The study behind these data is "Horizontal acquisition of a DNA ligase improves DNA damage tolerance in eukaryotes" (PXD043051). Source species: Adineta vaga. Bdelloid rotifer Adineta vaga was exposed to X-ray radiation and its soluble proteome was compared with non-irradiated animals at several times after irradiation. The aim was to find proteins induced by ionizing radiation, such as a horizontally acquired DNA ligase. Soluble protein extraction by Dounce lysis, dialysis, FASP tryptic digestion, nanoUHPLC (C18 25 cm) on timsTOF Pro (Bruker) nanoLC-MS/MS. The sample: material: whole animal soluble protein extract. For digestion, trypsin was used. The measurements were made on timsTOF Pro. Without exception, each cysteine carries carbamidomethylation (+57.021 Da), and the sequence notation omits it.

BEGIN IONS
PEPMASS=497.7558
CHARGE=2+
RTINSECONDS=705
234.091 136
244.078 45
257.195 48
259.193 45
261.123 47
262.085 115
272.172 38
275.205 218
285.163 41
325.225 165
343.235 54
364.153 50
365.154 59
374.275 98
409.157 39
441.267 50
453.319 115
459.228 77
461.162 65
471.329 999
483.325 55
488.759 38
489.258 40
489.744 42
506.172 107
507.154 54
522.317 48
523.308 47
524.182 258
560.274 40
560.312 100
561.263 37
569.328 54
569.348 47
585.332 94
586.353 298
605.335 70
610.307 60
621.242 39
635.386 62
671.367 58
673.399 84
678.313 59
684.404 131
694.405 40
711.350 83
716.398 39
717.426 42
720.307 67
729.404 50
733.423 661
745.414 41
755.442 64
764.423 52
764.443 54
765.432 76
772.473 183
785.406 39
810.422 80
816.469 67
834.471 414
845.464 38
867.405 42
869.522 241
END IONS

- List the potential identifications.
  CTFDPVKK (99%)

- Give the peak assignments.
  234.091 (a2), 244.078 (b2-18), 257.195 (y2-18), 262.085 (b2), 275.205 (y2), 285.163 (y5-17(2+)), 325.225 (internal PVK), 364.153 (internal TFD), 374.275 (y3), 409.157 (b3), 453.319 (y4-18), 471.329 (y4), 506.172 (b4-18), 524.182 (b4), 569.328 (y5-17), 586.353 (y5), 621.242 (b5), 716.398 (y6-17), 720.307 (b6), 733.423 (y6), 816.469 (y7-18), 834.471 (y7)